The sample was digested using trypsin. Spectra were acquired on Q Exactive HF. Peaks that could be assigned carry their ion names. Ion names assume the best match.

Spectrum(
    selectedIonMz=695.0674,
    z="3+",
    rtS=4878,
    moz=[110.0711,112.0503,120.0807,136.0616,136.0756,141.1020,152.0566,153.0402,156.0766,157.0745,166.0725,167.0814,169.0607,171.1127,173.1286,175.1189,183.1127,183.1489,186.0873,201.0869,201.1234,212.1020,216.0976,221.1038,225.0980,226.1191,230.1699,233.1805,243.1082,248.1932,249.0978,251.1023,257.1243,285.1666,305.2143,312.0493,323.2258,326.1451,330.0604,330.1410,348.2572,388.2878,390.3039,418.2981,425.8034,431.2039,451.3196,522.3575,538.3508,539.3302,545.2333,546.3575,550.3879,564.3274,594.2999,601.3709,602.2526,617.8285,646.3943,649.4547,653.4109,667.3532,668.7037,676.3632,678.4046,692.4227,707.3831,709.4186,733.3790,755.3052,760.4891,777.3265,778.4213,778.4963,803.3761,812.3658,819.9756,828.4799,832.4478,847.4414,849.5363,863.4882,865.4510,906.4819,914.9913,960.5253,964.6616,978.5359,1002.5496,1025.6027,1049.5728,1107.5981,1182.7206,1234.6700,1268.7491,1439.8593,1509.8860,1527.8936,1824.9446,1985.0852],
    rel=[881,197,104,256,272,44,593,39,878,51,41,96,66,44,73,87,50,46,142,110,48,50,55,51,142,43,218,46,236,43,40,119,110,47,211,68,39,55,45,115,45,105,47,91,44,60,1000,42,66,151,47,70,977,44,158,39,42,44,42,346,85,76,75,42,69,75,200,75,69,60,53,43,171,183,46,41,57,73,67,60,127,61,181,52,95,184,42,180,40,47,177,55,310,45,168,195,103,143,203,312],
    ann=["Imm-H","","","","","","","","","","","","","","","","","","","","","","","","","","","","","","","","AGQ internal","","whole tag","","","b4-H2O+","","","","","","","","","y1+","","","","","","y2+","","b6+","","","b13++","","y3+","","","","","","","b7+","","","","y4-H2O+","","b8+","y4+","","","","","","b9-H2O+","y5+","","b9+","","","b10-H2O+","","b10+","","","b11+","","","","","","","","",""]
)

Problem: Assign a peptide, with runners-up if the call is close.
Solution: GNTALHIASLAGQAEVVK[+304.2071] - high, 95%